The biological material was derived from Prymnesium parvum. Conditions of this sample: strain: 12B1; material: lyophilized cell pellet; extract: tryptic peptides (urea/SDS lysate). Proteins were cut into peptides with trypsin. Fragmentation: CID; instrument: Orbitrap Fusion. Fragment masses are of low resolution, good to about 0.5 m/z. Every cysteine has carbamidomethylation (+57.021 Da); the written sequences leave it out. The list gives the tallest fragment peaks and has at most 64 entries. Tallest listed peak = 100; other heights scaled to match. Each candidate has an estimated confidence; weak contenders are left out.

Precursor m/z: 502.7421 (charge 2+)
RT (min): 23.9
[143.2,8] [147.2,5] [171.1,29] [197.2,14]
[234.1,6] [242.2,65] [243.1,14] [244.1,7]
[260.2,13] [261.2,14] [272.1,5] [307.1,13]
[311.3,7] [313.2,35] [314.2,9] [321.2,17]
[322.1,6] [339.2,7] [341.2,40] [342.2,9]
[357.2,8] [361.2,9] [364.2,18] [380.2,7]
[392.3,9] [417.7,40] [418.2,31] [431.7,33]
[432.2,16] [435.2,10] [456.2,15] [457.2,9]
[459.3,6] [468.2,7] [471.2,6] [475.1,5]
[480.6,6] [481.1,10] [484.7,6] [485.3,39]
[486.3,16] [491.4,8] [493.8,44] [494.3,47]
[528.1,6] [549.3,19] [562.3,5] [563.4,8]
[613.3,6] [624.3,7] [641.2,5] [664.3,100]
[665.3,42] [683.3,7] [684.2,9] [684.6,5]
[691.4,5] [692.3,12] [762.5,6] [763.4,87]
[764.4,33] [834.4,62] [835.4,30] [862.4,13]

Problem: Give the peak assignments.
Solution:
a2: 143.2
y1: 147.2
b2: 171.1
b3: 242.2
y2: 307.1
a4: 313.2
b4: 341.2
y3: 364.2
y8++: 417.7
y4: 435.2
b5: 456.2
precursor-H2O++: 493.8
y5: 549.3
b7-NH3: 624.3
y6: 664.3
y6 isotope: 665.3
y7: 763.4
y7 isotope: 764.4
y8: 834.4
y8 isotope: 835.4

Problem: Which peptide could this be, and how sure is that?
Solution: GLAVDNAGCK
Match confidence: 99%
Alternative assignments: nothing close

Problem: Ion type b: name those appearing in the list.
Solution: b2, b3, b4 and b5.

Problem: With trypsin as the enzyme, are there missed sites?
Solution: No missed sites.

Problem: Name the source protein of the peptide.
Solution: DUF202 domain-containing protein (AB1Y20_023188, A0AB34JDZ3), residues 290 to 299.

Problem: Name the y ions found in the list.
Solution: y1, y2, y3, y4, y5, y6, y7 and y8.